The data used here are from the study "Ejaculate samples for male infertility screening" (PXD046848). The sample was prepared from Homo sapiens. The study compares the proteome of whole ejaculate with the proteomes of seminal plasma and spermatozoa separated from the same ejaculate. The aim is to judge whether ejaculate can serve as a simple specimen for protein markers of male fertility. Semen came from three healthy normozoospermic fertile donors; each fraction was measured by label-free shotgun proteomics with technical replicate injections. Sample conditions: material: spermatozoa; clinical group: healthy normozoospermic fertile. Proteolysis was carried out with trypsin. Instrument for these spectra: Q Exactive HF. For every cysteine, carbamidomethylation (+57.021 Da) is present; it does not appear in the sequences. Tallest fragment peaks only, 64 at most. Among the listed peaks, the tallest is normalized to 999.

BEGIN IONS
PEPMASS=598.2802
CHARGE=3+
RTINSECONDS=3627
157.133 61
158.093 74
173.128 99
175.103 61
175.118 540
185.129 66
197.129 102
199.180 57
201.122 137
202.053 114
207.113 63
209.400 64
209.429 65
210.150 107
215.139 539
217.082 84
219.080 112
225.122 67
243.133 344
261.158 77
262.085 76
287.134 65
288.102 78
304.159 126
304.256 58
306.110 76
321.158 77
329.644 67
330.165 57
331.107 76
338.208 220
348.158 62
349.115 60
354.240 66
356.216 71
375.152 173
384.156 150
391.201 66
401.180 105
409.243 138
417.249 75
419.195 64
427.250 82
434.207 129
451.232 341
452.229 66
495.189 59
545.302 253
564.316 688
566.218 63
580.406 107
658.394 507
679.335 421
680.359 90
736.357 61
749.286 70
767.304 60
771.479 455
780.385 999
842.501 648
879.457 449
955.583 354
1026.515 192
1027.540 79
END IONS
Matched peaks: y1 at 175.12, y2 at 304.16, y3 at 451.23, y4 at 564.32, y5 at 679.34, y6 at 780.39, y7 at 879.46, y8 at 1026.52, b2 at 219.08, b3 at 306.11, b4 at 419.20, b7 at 767.30, y1-NH3 at 158.09, y2-NH3 at 287.13, y3-NH3 at 434.21, b3-H2O at 288.10, b4-H2O at 401.18, b7-H2O at 749.29, a4 at 391.20, int(SI-CO) at 173.13, int(SI) at 201.12, int(TD) at 217.08, int(IF) at 261.16, int(M[+15.9949]N) at 262.09, int(TDI) at 330.17, int(M[+15.9949]NS-H2O) at 331.11, int(M[+15.9949]SI) at 348.16, int(M[+15.9949]NS) at 349.12, int(M[+15.9949]SIM[+15.9949]) at 495.19
Ranking:
1. AM[+15.9949]SIM[+15.9949]NSFVTDIFER, probability 0.99
Modified residues: oxidation on M2 and oxidation on M5
Calculated monoisotopic mass: 1791.8172 Da
Explained intensity: 49%
Protein's organism: Homo sapiens